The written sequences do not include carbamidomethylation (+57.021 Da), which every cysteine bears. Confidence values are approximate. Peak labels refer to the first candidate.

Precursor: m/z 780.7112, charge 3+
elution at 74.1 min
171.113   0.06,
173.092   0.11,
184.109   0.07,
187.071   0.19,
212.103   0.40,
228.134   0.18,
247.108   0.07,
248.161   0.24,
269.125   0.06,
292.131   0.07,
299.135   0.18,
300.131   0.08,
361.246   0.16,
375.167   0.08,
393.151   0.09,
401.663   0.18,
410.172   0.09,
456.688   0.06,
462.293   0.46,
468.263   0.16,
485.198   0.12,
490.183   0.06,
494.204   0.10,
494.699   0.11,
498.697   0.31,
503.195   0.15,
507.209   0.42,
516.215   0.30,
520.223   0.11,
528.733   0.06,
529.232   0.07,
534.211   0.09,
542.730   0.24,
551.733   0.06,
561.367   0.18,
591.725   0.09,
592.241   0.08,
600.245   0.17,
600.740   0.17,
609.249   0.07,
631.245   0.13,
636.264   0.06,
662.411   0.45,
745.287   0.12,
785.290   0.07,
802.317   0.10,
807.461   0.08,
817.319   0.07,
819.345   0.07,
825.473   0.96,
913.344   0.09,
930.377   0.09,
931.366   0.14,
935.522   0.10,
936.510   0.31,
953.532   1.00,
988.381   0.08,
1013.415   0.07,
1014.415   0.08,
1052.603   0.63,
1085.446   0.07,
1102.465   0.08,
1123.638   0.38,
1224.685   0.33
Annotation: 248.161 y2 +TK, 361.246 y3 +L, 462.293 y4 +T, 561.367 y5 +V, 662.411 y6 +T, 825.473 y7 +Y, 953.532 y8 +Q, 1052.603 y9 +V, 1123.638 y10 +A, 1224.685 y11 +T, 187.071 b2 +DA, 485.198 b5 +PNS, 817.319 b8 +GM[+15.9949]Q, 931.366 b9 +N, 988.381 b10 +G, 807.461 y7-H2O, 935.522 y8-H2O, 936.510 y8-NH3, 468.263 y8-H2O++, 913.344 b9-H2O, 171.113 int(AV), 173.092 int(TA), 184.109 int(PN-CO), 212.103 int(PN), 228.134 int(VQ), 292.131 int(QY), 299.135 int(PNS), 300.131 int(QNG), 503.195 int(PNSGM[+15.9949])
Top hit: DAPNSGM[+15.9949]QNGQTAVQYTVTLTK
Chance of being right: 99%
Monoisotopic mass: 2339.1063 Da
Error: +2.3 ppm
Intensity explained: 65%
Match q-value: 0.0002
From protein: SEA domain-containing protein (RvY_16129-2, A0A1D1VXD7)
Protein positions: 878-899
Taxon: Ramazzottius varieornatus

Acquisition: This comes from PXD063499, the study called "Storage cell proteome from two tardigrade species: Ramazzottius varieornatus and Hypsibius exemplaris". Species listed for the study: Ramazzottius varieornatus and Hypsibius exemplaris. Storage cells from 100 starved adults per replicate isolated in HBSS, filtered (35 µm), processed with iST kit (lysis, trypsin digestion); nanoLC C18 120 min gradient, Orbitrap Exploris 480 with FAIMS (CV -45/-60), DDA HCD. Sample details: material: storage cells; treatment: starved 48 h. Digestion: trypsin. Setup: Orbitrap Exploris 480, HCD.